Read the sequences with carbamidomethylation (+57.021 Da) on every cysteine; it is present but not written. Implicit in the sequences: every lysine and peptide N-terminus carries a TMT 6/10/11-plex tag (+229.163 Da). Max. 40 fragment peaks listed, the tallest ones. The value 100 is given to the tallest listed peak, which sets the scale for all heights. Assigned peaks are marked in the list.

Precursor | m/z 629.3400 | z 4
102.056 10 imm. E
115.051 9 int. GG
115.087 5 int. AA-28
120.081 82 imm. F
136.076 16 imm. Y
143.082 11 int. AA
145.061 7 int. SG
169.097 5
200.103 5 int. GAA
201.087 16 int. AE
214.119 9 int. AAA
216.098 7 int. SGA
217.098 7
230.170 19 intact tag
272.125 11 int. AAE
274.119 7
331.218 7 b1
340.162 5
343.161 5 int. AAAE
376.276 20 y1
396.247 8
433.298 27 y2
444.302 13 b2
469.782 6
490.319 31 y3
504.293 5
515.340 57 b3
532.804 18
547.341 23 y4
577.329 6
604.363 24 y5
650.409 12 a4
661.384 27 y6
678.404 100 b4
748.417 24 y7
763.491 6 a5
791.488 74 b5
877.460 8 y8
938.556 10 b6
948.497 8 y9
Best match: TLAYLFSGAAAAAEAESGGGGGK
Match confidence: confident
Competing matches: none
Mods: only the fixed ones; Calculated mass: 2513.3168 Da; Precursor mass error: +5.6 ppm; Share of listed intensity explained: 91%; Cleavages seen: 15 of 22; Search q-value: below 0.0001; From protein: Myosin-1 (Myh1, Q5SX40); Protein positions: 619-641; Precursor neutral mass: 2513.331 Da

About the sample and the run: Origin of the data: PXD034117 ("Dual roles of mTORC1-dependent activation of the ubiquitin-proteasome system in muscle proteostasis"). Sample species: Mus musculus. Sample conditions: material: skeletal muscle. Protease for the digest: trypsin. What were the spectra measured on? Q Exactive HF.